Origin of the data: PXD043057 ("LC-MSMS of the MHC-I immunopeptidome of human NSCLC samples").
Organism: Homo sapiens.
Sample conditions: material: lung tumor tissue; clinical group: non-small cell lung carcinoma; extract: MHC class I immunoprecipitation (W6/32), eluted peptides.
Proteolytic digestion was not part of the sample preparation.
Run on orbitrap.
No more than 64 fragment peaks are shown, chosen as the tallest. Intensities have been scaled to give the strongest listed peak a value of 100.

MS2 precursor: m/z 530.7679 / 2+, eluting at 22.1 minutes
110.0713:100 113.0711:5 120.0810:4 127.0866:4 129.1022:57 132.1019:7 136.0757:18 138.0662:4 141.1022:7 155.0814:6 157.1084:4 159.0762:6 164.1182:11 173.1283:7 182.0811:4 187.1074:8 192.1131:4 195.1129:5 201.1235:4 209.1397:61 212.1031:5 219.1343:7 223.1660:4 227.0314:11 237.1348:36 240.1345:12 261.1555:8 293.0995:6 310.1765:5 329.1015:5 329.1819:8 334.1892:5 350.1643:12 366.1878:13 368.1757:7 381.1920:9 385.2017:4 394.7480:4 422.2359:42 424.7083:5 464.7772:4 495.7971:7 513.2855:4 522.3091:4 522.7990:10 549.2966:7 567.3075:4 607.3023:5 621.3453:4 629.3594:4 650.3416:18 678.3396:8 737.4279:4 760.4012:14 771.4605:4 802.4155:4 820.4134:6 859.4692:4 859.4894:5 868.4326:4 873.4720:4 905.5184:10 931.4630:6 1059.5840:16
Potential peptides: {"HVMKAM[+15.9949]QSL": "99%"}
Precursor error: +0.7 ppm
Matched intensity: 42%
Bond coverage: 5 of 8
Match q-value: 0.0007
Precursor neutral mass: 1059.521 Da
Explained peaks:
mz,ion
110.0713,imm. H
209.1397,a2
237.1348,b2
650.3416,b6-64
760.4012,y7-64
350.1643,b3-18
329.1819,y3-18
132.1019,y1
549.2966,b5-18
219.1343,y2
368.1757,b3
201.1235,y2-18
859.4692,y8-64
567.3075,b5
629.3594,y6-64